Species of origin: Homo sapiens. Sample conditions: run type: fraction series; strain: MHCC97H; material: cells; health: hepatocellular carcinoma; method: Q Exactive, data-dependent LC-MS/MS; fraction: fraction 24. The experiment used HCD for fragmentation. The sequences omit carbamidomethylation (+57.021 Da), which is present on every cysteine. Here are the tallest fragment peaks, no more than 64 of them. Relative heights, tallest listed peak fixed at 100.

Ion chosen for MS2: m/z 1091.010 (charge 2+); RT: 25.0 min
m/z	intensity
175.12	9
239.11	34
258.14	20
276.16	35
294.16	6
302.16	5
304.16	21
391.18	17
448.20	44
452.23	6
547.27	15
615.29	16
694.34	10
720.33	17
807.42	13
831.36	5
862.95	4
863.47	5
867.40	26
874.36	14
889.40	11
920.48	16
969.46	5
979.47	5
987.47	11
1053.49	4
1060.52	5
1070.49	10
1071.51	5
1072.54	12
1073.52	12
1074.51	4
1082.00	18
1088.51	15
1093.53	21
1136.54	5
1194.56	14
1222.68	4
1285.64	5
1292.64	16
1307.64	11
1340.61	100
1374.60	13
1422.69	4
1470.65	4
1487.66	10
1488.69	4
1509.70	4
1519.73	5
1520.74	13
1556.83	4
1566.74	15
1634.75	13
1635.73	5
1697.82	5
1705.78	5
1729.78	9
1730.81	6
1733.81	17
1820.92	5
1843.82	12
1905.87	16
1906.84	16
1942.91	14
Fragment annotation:
ion	m/z
y2 +EK	276.16
y3 +N[+0.9840]	391.18
y4 +G	448.20
y5 +V	547.27
y6 +F	694.34
y7 +L	807.42
y9 +GD	979.47
y11 +GG	1093.53
y12 +T	1194.56
y13 +L	1307.64
y14 +D	1422.69
y15 +S	1509.70
y16 +G	1566.74
y17 +Y	1729.78
y18 +N	1843.82
y19 +V	1942.91
b2 +HT	239.11
b4 +VN	452.23
b5 +Y	615.29
b8 +GSD	874.36
b9 +L	987.47
b10 +T	1088.51
b14	1374.60
b15 +L	1487.66
b16 +F	1634.75
b17 +V	1733.81
b17++	867.40
b19 +GN[+0.9840]	1905.87
y2-H2O	258.14
b9-H2O	969.46
b10-H2O	1070.49
b15-NH3	1470.65
precursor-H2O++	1082.00
Top candidate: HTVNYGSDLTGGGDLFVGN[+0.9840]EK - almost certain, 99%
Mods: deamidation on N19 | Monoisotopic mass: 2180.0022 Da | Source protein: Keratin, type I cytoskeletal 20 (KRT20, P35900) | Position in protein: 51-71 | Taxon: Homo sapiens | Order taken from the database: H1-T2, G13-D14, E20-K21